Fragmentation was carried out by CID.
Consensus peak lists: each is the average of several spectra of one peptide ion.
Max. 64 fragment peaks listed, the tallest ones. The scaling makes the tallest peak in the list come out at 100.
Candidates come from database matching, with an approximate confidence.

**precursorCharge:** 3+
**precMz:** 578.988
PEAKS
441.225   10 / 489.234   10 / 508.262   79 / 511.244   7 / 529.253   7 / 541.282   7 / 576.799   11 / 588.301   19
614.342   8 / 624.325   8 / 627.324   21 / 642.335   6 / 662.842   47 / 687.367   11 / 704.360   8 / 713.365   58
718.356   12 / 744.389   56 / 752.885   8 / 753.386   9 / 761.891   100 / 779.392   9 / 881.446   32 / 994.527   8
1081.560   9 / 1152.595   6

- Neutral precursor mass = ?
  It is 1733.942 Da, since (m/z − 1.00728) × 3 gives that value.

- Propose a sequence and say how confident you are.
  {"LVPTATASLHGVVQADR": "99%"}

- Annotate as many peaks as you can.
  y8(2+) (441.23), y4 (489.23), y15(3+) (508.26), internal-PTATAS (529.25), y10(2+) (541.28), y11(2+) (576.80), y5 (588.30), y12(2+) (627.32), y13(2+) (662.84), y6 (687.37), y14-H2O(2+) (704.36), y14(2+) (713.37), y7 (744.39), y15-H2O(2+) (752.89), y15-H2O(2+)+i (753.39), y15(2+) (761.89), y8 (881.45), y9 (994.53), y10 (1081.56), y11 (1152.60)